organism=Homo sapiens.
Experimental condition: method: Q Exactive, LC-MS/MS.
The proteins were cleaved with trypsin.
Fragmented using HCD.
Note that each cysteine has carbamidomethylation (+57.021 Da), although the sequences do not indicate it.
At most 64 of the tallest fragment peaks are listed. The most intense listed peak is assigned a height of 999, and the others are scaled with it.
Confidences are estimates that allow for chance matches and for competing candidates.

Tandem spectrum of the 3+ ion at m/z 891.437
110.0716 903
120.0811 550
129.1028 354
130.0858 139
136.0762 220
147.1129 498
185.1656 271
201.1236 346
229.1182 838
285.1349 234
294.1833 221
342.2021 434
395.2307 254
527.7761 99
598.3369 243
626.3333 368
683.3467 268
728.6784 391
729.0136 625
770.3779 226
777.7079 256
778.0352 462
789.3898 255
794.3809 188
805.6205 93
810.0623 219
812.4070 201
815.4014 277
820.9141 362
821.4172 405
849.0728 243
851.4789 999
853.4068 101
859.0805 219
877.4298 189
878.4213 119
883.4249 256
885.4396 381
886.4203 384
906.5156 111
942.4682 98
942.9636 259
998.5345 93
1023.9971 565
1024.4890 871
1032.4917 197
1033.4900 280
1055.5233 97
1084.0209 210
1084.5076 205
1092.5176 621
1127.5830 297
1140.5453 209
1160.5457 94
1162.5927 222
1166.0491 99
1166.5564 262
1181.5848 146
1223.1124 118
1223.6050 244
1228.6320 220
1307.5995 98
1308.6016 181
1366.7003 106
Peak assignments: 110.0716 is imm(H); 120.0811 is imm(F); 129.1028 is y(1)-H2O; 130.0858 is y(1)-NH3; 136.0762 is imm(Y); 147.1129 is y(1); 201.1236 is a(2); 229.1182 is b(2); 285.1349 is int(FH); 294.1833 is y(2); 342.2021 is b(3); 395.2307 is y(3); 598.3369 is a(5); 626.3333 is b(5); 683.3467 is y(11)^2+; 777.7079 is y(19)^3+; 778.0352 is y(19)^3+ isotope; 789.3898 is b(6); 812.4070 is y(14)-NH3^2+; 815.4014 is y(20)^3+; 820.9141 is y(14)^2+; 821.4172 is y(14)^2+ isotope; 878.4213 is y(15)^2+; 885.4396 is parent-H2O^3+; 942.4682 is y(16)^2+; 998.5345 is y(8); 1023.9971 is y(17)^2+; 1032.4917 is b(8); 1084.0209 is y(18)-NH3^2+; 1092.5176 is y(18)^2+; 1127.5830 is y(9); 1160.5457 is b(10); 1166.0491 is y(19)^2+; 1166.5564 is y(19)^2+ isotope; 1228.6320 is y(10); 1307.5995 is b(11)
Peptide call: VELFHYQDGAFHTEYNRAVTFK (99%)
Molecular formula: C124H174N32O35 | Theoretical neutral mass: 2671.2819 Da | Share of listed intensity explained: 60% | From protein: Protein disulfide-isomerase A5 (PDIA5, Q14554) | Taxon: Homo sapiens | Precursor neutral mass: 2671.289 Da